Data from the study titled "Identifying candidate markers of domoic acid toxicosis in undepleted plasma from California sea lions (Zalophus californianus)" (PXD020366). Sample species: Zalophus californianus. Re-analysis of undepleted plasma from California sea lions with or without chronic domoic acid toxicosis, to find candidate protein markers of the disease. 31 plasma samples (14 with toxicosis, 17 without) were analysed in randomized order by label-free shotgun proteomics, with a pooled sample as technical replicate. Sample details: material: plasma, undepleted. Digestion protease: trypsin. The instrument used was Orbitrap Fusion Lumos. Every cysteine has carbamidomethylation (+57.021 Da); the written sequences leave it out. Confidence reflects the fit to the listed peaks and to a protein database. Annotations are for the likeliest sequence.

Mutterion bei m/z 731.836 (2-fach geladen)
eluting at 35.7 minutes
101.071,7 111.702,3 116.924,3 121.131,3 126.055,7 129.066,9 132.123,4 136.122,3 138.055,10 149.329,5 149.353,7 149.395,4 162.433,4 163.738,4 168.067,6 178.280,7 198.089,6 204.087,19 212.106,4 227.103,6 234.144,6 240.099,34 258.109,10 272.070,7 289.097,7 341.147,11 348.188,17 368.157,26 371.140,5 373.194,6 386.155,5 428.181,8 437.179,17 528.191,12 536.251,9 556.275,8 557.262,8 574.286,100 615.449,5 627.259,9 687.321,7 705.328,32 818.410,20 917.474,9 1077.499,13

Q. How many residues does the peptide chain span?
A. Residue count: 12.

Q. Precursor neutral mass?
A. Result 1461.657 Da; calc: (m/z − 1.00728) × 2.

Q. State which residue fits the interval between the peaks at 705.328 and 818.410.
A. The residue mass of leucine or isoleucine (L/I) is 113.084, which matches the gap of 113.082.

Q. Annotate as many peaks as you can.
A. immonium Q = 101.071, int. PE = 227.103, y_2 = 234.144, b_2-H2O = 240.099, b_2 = 258.109, int. QC = 289.097, int. PEN = 341.147, y_3 = 348.188, b_3-H2O = 368.157, int. PENS = 428.181, b_4-H2O = 528.191, y_5-H2O = 556.275, y_5-NH3 = 557.262, y_5 = 574.286, b_5-H2O = 627.259, y_6-H2O = 687.321, y_6 = 705.328, y_7 = 818.410, y_8 = 917.474, y_9 = 1077.499

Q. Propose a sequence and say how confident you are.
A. {"EQQCVIMPENSK": 0.99}

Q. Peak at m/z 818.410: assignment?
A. The identity of the m/z 818.410 peak is y_7: the last 7 residues (IMPENSK), charge 1+.